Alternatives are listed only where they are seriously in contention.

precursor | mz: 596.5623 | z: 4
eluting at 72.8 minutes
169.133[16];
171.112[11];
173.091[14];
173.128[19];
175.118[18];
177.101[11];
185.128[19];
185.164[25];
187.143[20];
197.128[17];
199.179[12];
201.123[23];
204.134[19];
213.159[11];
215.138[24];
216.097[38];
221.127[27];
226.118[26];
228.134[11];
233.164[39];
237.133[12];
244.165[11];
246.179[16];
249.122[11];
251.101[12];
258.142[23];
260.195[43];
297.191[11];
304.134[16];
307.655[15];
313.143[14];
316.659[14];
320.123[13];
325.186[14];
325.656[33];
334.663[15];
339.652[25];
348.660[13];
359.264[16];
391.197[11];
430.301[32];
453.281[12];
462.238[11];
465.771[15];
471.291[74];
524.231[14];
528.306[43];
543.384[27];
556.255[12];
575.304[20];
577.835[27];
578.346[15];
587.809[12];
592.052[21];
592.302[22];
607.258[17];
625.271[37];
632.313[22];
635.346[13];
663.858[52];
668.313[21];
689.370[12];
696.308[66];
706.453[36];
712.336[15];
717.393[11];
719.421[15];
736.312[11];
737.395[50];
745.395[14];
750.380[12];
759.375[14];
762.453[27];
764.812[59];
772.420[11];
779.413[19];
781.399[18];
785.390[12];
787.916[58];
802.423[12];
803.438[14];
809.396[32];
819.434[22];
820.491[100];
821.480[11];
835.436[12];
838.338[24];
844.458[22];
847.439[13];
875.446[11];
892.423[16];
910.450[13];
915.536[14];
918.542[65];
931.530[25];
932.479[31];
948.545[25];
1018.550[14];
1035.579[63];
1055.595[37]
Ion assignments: {"471.291": "y5", "696.308": "b6", "918.542": "y9", "787.916": "y15^2", "663.858": "y13^2", "737.395": "y14^2", "528.306": "y10^2", "625.271": "b5", "1055.595": "y10", "809.396": "b7", "762.453": "y7", "577.835": "y11^2", "226.118": "PGA internal", "339.652": "b6-H2O^2", "844.458": "y16^2", "592.302": "p-NH3^4", "632.313": "b6-CH4SO", "668.313": "a6", "592.052": "p-H2O^4", "779.413": "y15-NH3^2", "781.399": "a7", "607.258": "b5-H2O", "892.423": "b8-H2O", "246.179": "y2", "304.134": "b5-H2O^2", "745.395": "b7-CH4SO", "524.231": "b4", "325.186": "PGAV internal", "313.143": "b5^2", "635.346": "y12^2", "348.660": "b6^2", "910.450": "b8", "320.123": "FGN[Deamidated] internal", "228.134": "GAV internal"}
Likeliest peptide: GRYM[Oxidation]TALTFGN[Deamidated]VHGVYKPGAVK
Assignment confidence: 0.98
Calculated mass: 2382.2154 Da
Mass error: +2.0 ppm
Matched intensity: 41%
Cleavages seen: 13 of 21
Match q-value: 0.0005
Residues the ladder does not order: G1-M4, G14-V15, Y16-K17, P18-A20, V21-K22

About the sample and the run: Cleavage enzyme: trypsin. For these measurements the instrument was Q Exactive Plus and fragmentation was done by HCD.